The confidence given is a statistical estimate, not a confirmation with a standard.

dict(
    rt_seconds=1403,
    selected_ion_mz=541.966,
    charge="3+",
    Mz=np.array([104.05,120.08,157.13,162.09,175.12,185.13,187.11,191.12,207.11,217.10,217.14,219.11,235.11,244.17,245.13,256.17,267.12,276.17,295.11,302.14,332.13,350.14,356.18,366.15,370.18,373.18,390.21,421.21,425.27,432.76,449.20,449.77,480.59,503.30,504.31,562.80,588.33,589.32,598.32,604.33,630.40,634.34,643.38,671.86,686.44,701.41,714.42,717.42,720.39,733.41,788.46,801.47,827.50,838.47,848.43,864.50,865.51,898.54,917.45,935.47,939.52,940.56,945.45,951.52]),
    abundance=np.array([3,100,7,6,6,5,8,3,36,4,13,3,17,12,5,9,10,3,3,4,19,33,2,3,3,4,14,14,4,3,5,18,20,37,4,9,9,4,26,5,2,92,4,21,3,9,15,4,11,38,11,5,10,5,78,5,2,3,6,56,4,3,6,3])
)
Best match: LAPFAGQTHLYHLR (almost certain, 99%)
Monoisotopic mass: 1622.8681 Da
Protein: Ribosomal RNA small subunit methyltransferase H (rsmH, P62470)
Residues: 77-90
Taxon: Nitratidesulfovibrio vulgaris
Neutral mass: 1622.876 Da
Stretches of unproven order: L1-A2, G6-Q7, H12-L13
Assigned peaks: 120.08 = imm F, 157.13 = a2, 175.12 = y1, 185.13 = b2, 425.27 = y3, 480.59 = y12+++, 562.80 = y9++, 588.33 = y4, 589.32 = y10-H2O++, 598.32 = y10++, 671.86 = y11++, 701.41 = y5, 720.39 = y12++, 838.47 = y6, 939.52 = y7
Apparently also in the isolation window: FSDVMLNTR (2+, m/z 541.77): 235.11 = b2, 276.17 = y2, 350.14 = b3, 390.21 = y3, 449.20 = b4, 503.30 = y4, 634.34 = y5, 733.41 = y6, 848.43 = y7, 935.47 = y8

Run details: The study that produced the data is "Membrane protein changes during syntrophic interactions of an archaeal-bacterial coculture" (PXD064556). Organisms in this study: Nitratidesulfovibrio vulgaris str. Hildenborough and Methanococcus maripaludis S2. Conditions of this sample: material: whole cells; medium: CCMA medium, anaerobic, 37 °C; time: stationary phase. The sample was digested using trypsin. These are HCD spectra acquired on Orbitrap Exploris 480.